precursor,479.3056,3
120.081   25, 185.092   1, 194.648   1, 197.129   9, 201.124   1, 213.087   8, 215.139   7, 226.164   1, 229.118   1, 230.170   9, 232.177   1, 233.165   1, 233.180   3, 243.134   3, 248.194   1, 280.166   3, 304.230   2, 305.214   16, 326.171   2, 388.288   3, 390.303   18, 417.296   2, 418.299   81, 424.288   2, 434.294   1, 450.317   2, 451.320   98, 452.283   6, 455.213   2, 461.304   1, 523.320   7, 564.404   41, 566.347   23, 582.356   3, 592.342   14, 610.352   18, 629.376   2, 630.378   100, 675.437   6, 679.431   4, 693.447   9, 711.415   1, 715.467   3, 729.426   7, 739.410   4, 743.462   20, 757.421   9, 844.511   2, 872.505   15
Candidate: [TMTpro]-IPDIEIK[TMTpro]
Conf.: fairly confident
Could also be: [TMTpro]-IPDIELK[TMTpro] (doubtful)
The I/L forms fit the peaks equally well.
PTMs: a TMTpro tag on the N-terminus and a TMTpro tag on K7; Elemental formula: C54[13C]14H116N10[15N]4O18; Calculated monoisotopic mass: 1434.8943 Da; Bond coverage: 5 of 6; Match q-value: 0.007
Fragment matches under the best match:
120.081   25 ?, 185.092   1 internal PD-CO, 194.648   1 ?, 197.129   9 ?, 201.124   1 internal DI-CO, 213.087   8 internal PD, 215.139   7 internal IE-CO, 226.164   1 y1++, 229.118   1 internal DI, 230.170   9 ?, 232.177   1 ?, 233.165   1 ?, 233.180   3 ?, 243.134   3 internal IE, 248.194   1 ?, 280.166   3 ?, 304.230   2 ?, 305.214   16 tag ion, 326.171   2 internal PDI, 388.288   3 ?, 390.303   18 a1, 417.296   2 ?, 418.299   81 b1, 424.288   2 ?, 434.294   1 y1-NH3, 450.317   2 ?, 451.320   98 y1, 452.283   6 ?, 455.213   2 internal PDIE, 461.304   1 ?, 523.320   7 ?, 564.404   41 y2, 566.347   23 ?, 582.356   3 ?, 592.342   14 ?, 610.352   18 ?, 629.376   2 ?, 630.378   100 b3, 675.437   6 y3-H2O, 679.431   4 ?, 693.447   9 y3, 711.415   1 ?, 715.467   3 a4, 729.426   7 ?, 739.410   4 ?, 743.462   20 b4, 757.421   9 ?, 844.511   2 a5, 872.505   15 b5

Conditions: Sample source (organism): Python bivittatus. The proteins had been digested by trypsin. Tandem mass spectra were obtained on Q Exactive HF-X. Fragments with a clear isotope pattern were recalculated as singly charged ions.